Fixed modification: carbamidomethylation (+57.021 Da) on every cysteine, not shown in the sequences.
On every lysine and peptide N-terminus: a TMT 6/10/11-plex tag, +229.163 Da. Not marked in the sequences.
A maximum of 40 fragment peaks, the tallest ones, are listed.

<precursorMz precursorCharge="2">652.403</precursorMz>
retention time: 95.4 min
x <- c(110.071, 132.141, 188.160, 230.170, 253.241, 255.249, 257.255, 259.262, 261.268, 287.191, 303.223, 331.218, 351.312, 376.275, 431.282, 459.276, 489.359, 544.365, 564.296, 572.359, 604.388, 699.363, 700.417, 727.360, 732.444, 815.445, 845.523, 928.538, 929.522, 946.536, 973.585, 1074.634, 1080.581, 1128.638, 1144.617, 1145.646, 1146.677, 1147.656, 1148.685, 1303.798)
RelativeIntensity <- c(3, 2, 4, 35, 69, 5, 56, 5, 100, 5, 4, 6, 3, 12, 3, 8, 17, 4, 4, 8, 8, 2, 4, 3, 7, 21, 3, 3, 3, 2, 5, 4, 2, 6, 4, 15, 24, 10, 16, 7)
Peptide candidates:
#1 TQLQDLK (confidence 99%)
PTMs: only the fixed ones
Theoretical neutral mass: 1302.7913 Da
Matched intensity: 30%
Order not fixed by the main ion series: none
Peak annotations: 376.275 -> y(1), 489.359 -> y(2), 604.388 -> y(3), 732.444 -> y(4), 845.523 -> y(5), 973.585 -> y(6), 331.218 -> b(1), 459.276 -> b(2), 572.359 -> b(3), 700.417 -> b(4), 815.445 -> b(5), 303.223 -> a(1), 431.282 -> a(2), 544.365 -> a(3), 1303.798 -> precursor, 230.170 -> cleaved tag

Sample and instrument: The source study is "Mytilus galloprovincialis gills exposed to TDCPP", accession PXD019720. Organism of origin: Mytilus galloprovincialis. Sample details: run type: fraction series; material: gills; mixed conditions: control, solvent control (acetone) and TDCPP 10 µg/L at 7 and 28 days; extract: high pH reversed-phase peptide fraction; fraction: fraction 5. Proteolysis was carried out with trypsin. Acquisition was done on LTQ Orbitrap Elite.